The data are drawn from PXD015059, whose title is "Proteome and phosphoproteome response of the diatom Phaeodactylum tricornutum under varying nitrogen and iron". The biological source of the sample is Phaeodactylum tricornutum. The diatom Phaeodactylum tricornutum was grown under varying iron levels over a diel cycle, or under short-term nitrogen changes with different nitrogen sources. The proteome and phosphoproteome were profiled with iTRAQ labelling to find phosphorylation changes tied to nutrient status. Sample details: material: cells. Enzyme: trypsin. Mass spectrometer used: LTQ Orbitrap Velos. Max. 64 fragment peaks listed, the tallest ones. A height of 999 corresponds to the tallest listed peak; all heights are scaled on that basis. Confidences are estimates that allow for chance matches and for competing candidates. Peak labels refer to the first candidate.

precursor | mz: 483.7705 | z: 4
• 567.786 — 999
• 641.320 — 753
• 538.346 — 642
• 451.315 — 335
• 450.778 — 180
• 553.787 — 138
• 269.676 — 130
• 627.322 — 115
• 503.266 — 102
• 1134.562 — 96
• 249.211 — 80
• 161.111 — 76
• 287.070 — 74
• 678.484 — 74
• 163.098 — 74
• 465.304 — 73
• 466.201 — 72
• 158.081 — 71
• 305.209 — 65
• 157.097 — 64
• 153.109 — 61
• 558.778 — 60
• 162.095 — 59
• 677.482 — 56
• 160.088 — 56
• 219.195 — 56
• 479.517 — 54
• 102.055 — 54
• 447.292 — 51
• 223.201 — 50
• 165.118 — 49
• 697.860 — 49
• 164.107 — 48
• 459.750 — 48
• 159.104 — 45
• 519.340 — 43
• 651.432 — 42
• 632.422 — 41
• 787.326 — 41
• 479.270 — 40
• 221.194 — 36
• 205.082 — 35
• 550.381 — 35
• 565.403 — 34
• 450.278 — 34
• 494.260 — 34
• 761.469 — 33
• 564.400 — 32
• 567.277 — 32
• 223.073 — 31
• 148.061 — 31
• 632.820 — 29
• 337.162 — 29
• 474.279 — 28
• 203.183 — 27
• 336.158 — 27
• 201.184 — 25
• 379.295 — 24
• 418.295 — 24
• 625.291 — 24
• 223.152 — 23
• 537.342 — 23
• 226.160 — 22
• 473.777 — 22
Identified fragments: 451.32 y1 +K[iTRAQ8plex], 226.16 y1++, 538.35 y2 +S, 269.68 y2++, 651.43 y3 +I, 459.75 b5++, 503.27 b6++ +S, 1134.56 b7 +E, 567.79 b7++, 641.32 b8++ +F, 697.86 b9++ +I, 494.26 b6-H2O++, 558.78 b7-H2O++, 479.27 prec-H2O++++, 479.52 prec-NH3++++, 102.06 immonium E, 305.21 intact tag
Shortlist:
#1 [iTRAQ8plex]-ARQEESEFISK[iTRAQ8plex] - 0.98
Elemental formula: C70[13C]14H138N22[15N]2O27
Share of listed intensity explained: 60%
Bonds covered: 6 of 10
Protein: Uncharacterized protein (PTTT1_LOCUS28389, A0A8J9SP38)
Organism: Phaeodactylum tricornutum
Observed mass: 1931.053 Da
Order taken from the database: A1-E5